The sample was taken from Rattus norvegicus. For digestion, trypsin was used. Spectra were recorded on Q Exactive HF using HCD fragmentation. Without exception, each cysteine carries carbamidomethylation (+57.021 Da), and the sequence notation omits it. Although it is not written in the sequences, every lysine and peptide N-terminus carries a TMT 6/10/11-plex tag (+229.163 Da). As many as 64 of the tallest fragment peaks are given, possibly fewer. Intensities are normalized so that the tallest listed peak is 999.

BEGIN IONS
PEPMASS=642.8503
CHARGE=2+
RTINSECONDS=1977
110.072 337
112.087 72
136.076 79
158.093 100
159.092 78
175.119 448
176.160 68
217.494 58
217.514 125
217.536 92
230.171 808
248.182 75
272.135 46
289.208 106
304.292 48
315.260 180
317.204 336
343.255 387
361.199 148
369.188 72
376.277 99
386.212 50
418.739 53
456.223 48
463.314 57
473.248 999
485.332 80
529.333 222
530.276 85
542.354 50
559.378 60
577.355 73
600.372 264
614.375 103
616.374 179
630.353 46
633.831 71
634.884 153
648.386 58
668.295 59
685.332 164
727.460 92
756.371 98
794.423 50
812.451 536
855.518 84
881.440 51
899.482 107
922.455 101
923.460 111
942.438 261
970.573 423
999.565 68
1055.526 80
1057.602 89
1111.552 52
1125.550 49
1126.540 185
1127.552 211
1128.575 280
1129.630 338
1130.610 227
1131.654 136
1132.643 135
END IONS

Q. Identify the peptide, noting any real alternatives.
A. LWAPDSPNR
Conf.: 0.99

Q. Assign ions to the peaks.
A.
m/z 175.119: y1 +R
m/z 386.212: y3 +PN
m/z 473.248: y4 +S
m/z 685.332: y6 +PD
m/z 756.371: y7 +A
m/z 942.438: y8 +W
m/z 343.255: b1 +L
m/z 529.333: b2 +W
m/z 600.372: b3 +A
m/z 812.451: b5 +PD
m/z 899.482: b6 +S
m/z 158.093: y1-NH3
m/z 272.135: y2-NH3
m/z 369.188: y3-NH3
m/z 456.223: y4-NH3
m/z 668.295: y6-NH3
m/z 315.260: a1
m/z 112.087: imm(R-NH3)
m/z 159.092: imm(W)
m/z 230.171: intact tag